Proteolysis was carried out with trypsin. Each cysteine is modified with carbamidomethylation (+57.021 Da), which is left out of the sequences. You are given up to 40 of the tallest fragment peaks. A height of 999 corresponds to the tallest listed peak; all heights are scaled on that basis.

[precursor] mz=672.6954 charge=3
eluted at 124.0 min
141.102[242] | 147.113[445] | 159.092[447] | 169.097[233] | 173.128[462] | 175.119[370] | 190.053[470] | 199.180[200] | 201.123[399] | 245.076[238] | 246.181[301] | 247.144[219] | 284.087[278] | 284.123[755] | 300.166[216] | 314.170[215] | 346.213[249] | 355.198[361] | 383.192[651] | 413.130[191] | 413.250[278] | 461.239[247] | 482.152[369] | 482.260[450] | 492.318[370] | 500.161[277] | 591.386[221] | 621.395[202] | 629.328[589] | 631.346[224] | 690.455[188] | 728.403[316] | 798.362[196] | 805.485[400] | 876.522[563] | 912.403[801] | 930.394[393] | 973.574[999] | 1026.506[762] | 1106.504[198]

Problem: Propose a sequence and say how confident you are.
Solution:
1. EGDESIKGNIPADVVFVVK (0.99)

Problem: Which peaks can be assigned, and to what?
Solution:
973.574,y9
912.403,b9-H2O
284.123,int. PAD
383.192,int. PADV
629.328,int. PADVVF
876.522,y8
173.128,y3^2+
482.260,int. PADVV
147.113,y1
805.485,y7
492.318,y4
246.181,y2
284.087,b3-H2O
413.250,int. IKGN
500.161,b5-H2O
346.213,int. VVF
461.239,int. DVVF
591.386,y5
300.166,int. KGN
314.170,int. DVV
798.362,b8-H2O
413.130,b4-H2O
690.455,y6

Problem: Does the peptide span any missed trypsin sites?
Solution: 1, after K7.

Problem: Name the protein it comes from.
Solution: DnaJ homolog subfamily B member 13 (G4VQD2), residues 217 to 235.

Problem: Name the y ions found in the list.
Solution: y1, y2, y3, y4, y5, y6, y7, y8 and y9.

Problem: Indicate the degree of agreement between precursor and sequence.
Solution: Error +3.4 ppm vs. calculated m/z 672.6931.